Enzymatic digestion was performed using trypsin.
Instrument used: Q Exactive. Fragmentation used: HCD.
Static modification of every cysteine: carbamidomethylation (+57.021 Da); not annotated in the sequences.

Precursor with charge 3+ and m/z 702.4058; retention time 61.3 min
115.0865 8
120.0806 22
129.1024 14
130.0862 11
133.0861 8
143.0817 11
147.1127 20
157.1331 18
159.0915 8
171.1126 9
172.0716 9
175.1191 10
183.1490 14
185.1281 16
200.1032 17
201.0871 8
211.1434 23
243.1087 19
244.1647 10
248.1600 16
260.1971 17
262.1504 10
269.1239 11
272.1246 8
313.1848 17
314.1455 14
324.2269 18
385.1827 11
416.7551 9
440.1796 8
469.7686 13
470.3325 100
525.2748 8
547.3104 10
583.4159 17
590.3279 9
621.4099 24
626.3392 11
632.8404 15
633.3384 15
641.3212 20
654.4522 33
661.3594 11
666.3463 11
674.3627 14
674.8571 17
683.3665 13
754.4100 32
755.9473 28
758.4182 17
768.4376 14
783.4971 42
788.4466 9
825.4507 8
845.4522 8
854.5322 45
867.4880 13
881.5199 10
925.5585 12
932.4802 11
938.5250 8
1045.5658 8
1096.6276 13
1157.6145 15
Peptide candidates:
1. LAQAQELLAAGNAAEALPLLK | secure, 99%
Theoretical neutral mass: 2104.1892 Da | Intensity explained: 59% | Cleavages seen: 15 of 20 | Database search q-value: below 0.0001 | Precursor neutral mass: 2104.196 Da | Residues whose order the peaks leave open: L1-A2, A4-E6, G11-N12, P18-L19
Assignments: 115.09 int AA-CO; 129.10 y(1)-H2O; 130.09 y(1)-NH3; 143.08 int AA; 147.11 y(1); 157.13 a(2); 172.07 int GN; 183.15 int LP-CO; 185.13 b(2); 200.10 int AQ; 201.09 int AE; 211.14 int LP; 243.11 int AGN; 260.20 y(2); 272.12 int AAE; 313.18 b(3); 314.15 int AAGN; 324.23 int LPL; 470.33 y(4); 583.42 y(5); 641.32 b(6); 654.45 y(6); 754.41 b(7); 783.50 y(7); 788.45 y(16)-H2O++; 854.53 y(8); 867.49 b(8); 925.56 y(9); 938.53 b(9); 1096.63 y(11)